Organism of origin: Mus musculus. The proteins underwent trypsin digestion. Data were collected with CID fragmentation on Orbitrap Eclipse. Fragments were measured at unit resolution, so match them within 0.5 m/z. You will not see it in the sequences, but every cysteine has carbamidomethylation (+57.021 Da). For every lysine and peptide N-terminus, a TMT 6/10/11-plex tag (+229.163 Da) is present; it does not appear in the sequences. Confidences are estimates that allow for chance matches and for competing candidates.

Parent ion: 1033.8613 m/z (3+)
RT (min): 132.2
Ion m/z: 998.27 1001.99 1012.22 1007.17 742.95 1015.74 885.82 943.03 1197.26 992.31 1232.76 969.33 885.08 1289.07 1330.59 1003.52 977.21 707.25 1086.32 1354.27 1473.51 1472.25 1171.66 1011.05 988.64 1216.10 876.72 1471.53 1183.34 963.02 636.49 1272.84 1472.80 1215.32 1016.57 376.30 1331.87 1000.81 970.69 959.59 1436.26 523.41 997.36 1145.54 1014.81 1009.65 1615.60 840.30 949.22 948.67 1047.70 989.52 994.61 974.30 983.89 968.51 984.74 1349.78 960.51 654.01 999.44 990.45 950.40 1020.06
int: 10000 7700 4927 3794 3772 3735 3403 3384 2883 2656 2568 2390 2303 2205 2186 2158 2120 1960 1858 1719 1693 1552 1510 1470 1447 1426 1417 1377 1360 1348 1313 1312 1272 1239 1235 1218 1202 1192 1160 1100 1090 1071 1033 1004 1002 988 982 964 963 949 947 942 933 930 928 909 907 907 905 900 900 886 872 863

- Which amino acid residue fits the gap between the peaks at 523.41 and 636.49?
  A difference of 113.08 is observed; it matches leucine or isoleucine (L/I), residue mass 113.08.

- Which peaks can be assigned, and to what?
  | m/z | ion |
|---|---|
| 376.30 | y1 |
| 523.41 | y2 |
| 636.49 | y3 |
| 707.25 | y4 |
| 742.95 | b10^2+ |
| 840.30 | b5 |
| 885.82 | b13^2+ |
| 943.03 | b14^2+ |
| 998.27 | b15-H2O^2+ |
| 1000.81 | y15^2+ |
| 1003.52 | b6 |
| 1007.17 | b15^2+ |
| 1086.32 | y7 |
| 1197.26 | b18^2+ |
| 1215.32 | y8 |
| 1232.76 | b19^2+ |
| 1272.84 | y20^2+ |
| 1289.07 | b20^2+ |
| 1330.59 | y9 |
| 1615.60 | y12 |

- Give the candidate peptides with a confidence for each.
  YYAVNYPLRDGIDDESYEAIFK - near certain

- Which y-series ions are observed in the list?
  y1, y2, y3, y4, y7, y8, y9, y12, y15 and y20.